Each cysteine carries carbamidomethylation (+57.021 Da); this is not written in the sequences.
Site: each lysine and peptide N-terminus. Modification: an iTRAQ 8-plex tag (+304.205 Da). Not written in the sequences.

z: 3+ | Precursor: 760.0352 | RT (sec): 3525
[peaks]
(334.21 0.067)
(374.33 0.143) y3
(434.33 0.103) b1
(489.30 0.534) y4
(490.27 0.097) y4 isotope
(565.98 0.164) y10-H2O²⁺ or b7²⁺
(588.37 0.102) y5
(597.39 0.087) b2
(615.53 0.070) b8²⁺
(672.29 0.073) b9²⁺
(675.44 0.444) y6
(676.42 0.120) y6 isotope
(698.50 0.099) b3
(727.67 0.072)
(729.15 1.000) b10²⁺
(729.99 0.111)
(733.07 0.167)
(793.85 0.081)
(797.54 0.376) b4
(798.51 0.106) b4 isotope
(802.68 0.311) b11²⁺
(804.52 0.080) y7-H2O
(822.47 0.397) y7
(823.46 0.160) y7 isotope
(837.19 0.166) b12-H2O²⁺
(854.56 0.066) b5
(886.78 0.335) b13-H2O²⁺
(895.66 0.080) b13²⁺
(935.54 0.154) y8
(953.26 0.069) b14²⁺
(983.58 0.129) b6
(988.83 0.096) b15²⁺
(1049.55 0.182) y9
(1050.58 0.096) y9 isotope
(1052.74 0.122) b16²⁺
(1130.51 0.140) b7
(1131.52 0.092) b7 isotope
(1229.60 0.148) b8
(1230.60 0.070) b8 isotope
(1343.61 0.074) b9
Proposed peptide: EYTVGEM(ox)VNLM(ox)SVDAQR (prob. 0.99)
Modified residues: oxidation on M7 and oxidation on M11; Molecular formula: C88[13C]7H156N25[15N]O34S2; Error: -3.8 ppm; Intensity explained: 93%; Cleavages seen: 16 of 16; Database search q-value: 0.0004; Protein match: ATP-binding cassette sub-family C member 3 (Abcc3, O88563); Protein positions: 401-417; Precursor neutral mass: 2277.084 Da; Residues the ladder does not order: none

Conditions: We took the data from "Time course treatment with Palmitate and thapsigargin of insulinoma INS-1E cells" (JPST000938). The specimen is from Rattus rattus. The sample: material: INS-1E insulinoma cells; strain: INS-1E. The enzyme used for digestion was trypsin. Setup: LTQ Orbitrap Velos, CID. Low-resolution MS/MS; allow 0.5 m/z on fragment masses.